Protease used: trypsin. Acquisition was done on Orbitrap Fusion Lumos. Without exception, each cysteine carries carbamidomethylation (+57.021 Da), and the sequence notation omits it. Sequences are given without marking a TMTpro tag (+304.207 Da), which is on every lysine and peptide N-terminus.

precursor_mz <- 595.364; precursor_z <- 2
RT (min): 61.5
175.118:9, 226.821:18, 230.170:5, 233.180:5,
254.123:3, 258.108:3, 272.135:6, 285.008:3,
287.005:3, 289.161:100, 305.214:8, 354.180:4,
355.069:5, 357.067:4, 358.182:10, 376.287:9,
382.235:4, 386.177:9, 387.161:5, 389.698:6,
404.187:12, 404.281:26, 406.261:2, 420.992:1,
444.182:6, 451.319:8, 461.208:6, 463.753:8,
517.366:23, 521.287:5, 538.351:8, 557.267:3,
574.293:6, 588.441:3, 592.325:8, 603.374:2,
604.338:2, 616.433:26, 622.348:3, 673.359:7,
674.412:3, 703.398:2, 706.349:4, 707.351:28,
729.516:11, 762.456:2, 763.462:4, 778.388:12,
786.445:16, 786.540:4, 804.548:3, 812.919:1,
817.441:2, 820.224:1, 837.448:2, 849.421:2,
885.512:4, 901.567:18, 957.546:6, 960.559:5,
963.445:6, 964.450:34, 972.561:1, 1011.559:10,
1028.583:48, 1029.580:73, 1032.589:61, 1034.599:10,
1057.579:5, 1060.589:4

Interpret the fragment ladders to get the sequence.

The precursor appears at m/z 595.364 with charge 2+; its neutral mass is 1188.713 Da.

y ions in order from the C-terminus, measured from water plus a proton (19.018):
y1 175.118: +156.100 = R
y ion 289.161: +114.043 = possibly N, or G + G
y ion 404.187: +115.026 = possibly D
y ion 461.208: +57.021 = G
y ion 574.293: +113.085 = L/I
y ion 673.359: +99.066 = V
y ion 786.445: +113.086 = L/I
Taking the last y ion from MH+ leaves 403.28 = V with the terminal +304.21

Beginning at a proton (1.007), read the b ions from the N-terminus:
b1 404.281: +403.274 = V with the terminal +304.21
b2 517.366: +113.085 = L/I
b3 616.433: +99.067 = V
b4 729.516: +113.083 = L/I
b5 786.540: +57.024 = G
b6 901.567: +115.027 = possibly D
End of the b ladder to MH+ - H2O: 270.14 = a gap, perhaps N + R

The steps fix VLVLG[115.027 Da][114.043 Da]R, where a mass stands for residues that they leave open. Leu and Ile weigh the same, so both are written L.

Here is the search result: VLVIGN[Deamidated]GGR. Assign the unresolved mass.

N[Deamidated] weighs 115.027, for the gap of 115.027.
GG weighs 114.043, for the gap of 114.043.
Whole peptide: calculated 1188.715 Da, measured 1188.713.

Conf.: very strong
Fragment matches: 175.118 [y1]; 272.135 [y3-NH3]; 289.161 [y3]; 305.214 [cleaved tag]; 376.287 [a1]; 386.177 [y4-H2O]; 387.161 [y4-NH3]; 404.187 [y4]; 404.281 [b1]; 444.182 [y5-NH3]; 461.208 [y5]; 517.366 [b2]; 557.267 [y6-NH3]; 574.293 [y6]; 588.441 [a3]; 616.433 [b3]; 673.359 [y7]; 729.516 [b4]; 786.445 [y8]; 786.540 [b5]; 901.567 [b6]